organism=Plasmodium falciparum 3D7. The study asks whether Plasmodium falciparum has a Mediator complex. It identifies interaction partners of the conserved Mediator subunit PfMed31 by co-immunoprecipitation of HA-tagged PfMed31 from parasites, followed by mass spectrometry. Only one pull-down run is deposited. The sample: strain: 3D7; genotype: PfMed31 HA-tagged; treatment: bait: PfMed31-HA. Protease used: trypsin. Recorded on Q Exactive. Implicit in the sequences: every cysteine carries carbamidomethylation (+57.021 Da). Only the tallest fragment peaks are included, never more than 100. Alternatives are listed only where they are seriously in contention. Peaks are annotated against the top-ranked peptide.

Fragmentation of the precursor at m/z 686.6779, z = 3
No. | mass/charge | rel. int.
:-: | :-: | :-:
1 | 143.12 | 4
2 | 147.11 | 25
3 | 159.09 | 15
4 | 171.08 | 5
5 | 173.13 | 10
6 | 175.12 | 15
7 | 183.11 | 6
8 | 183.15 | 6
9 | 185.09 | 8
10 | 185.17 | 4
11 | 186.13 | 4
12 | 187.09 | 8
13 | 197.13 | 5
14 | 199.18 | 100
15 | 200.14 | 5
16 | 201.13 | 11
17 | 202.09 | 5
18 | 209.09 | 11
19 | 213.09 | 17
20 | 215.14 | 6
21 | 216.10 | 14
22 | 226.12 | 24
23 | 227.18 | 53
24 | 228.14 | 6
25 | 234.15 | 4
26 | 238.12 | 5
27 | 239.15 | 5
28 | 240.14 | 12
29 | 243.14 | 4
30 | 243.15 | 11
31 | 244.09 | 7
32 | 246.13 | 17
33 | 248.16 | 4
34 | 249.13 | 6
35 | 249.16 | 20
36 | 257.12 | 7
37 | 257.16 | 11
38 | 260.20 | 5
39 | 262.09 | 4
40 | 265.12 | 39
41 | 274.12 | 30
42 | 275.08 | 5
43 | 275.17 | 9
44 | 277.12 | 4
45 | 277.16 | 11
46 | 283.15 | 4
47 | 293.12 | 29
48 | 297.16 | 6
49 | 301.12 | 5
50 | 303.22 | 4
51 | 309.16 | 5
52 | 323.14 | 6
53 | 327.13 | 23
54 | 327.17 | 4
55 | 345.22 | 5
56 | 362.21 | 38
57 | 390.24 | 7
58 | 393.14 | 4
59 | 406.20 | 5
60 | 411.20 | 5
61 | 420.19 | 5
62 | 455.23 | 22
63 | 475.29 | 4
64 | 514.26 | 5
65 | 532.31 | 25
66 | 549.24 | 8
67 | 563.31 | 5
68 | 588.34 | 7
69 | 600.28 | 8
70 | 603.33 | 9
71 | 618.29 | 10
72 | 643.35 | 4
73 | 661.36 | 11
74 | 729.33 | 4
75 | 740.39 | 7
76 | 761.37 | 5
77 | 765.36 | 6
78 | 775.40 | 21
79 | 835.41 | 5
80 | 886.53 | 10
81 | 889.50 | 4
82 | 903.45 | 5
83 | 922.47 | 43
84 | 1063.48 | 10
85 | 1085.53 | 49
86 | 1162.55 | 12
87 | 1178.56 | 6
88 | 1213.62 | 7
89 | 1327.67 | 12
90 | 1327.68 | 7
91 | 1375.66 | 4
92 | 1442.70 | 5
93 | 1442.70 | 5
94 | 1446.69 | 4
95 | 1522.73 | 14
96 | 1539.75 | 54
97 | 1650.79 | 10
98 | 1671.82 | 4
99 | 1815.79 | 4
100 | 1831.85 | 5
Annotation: 147.11 [y1 +K] | 275.17 [y2 +Q] | 362.21 [y3 +S] | 475.29 [y4 +L] | 532.31 [y5 +G] | 661.36 [y6 +E] | 775.40 [y7 +N] | 922.47 [y8 +F] | 1085.53 [y9 +Y] | 1213.62 [y10 +K] | 1327.67 [y11 +N] | 1442.70 [y12 +D] | 1539.75 [y13 +P] | 1831.85 [y15 +YE] | 227.18 [b2 +IL] | 390.24 [b3 +Y] | 257.16 [y2-H2O] | 643.35 [y6-H2O] | 1522.73 [y13-NH3] | 761.37 [y13-H2O(2+)] | 1650.79 [y14-H2O] | 199.18 [a2] | 173.13 [internal-LS-CO] | 183.11 [internal-LS-H2O] | 185.09 [internal-PD-CO] | 201.13 [internal-LS] | 213.09 [internal-PD] | 216.10 [internal-SQ] | 243.15 [internal-NK] | 244.09 [internal-NE] | 249.16 [internal-LY-CO] | 265.12 [internal-YE-CO] | 277.16 [internal-LY] | 293.12 [internal-YE] | 301.12 [internal-NEG] | 327.13 [internal-PDN] | 406.20 [internal-LYE] | 455.23 [internal-PDNK] | 618.29 [internal-PDNKY] | 765.36 [internal-PDNKYF]
Proposed peptides:
- ILYEPDNKYFNEGLSQK | 99%
Formula: C94H140N22O30; Precursor error: +0.6 ppm; Protein: non-specific serine/threonine protein kinase (PF3D7_0805700, C0H4R8); Location: 1181-1197; Species: Plasmodium falciparum; Observed mass: 2057.012 Da